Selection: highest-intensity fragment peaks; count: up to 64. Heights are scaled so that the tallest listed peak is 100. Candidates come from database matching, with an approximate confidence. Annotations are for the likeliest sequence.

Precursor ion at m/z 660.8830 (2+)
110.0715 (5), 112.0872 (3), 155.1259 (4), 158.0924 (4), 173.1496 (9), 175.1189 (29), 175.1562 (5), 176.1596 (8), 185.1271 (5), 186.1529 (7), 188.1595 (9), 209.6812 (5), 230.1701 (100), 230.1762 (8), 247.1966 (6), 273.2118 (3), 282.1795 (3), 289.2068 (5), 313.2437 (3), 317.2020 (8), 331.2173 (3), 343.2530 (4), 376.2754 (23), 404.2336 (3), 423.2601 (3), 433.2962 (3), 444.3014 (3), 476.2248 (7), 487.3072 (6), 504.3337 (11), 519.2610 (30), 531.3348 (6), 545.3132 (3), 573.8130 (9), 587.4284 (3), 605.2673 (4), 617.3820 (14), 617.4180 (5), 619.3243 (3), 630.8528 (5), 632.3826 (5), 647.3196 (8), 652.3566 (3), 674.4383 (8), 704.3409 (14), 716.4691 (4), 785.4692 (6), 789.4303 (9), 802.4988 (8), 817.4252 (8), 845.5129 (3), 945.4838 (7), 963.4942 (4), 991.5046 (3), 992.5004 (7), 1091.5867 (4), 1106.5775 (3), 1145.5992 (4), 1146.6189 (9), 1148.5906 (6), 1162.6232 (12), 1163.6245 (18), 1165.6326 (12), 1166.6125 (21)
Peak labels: 230.1701 -> tag ion, 289.2068 -> a_1, 317.2020 -> b_1, 376.2754 -> y_1, 404.2336 -> b_2, 487.3072 -> y_2-NH3, 504.3337 -> y_2, 519.2610 -> b_3, 617.4180 -> y_3, 619.3243 -> a_4, 647.3196 -> b_4, 674.4383 -> y_4, 704.3409 -> b_5, 785.4692 -> y_5-NH3, 789.4303 -> a_6, 802.4988 -> y_5, 817.4252 -> b_6, 945.4838 -> b_7
Peptide call: [TMT6plex]-SSDQGLQK[TMT6plex]
Match probability: 99%
Calculated monoisotopic mass: 1319.7451 Da
Explained intensity: 46%
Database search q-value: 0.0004
Protein: G patch domain-containing protein 8 (GPATCH8, Q9UKJ3)
Position in protein: 338-345
Observed mass: 1319.751 Da
Order taken from the database: none

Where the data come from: The material is from Homo sapiens. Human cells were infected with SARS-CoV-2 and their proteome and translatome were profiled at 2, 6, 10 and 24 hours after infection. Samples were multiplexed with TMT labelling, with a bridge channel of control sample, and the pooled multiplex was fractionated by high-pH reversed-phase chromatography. Experimental condition: run type: fraction series; material: cells; fraction: 3. Proteins were subjected to digestion with trypsin. Data were collected with HCD fragmentation on Q Exactive HF.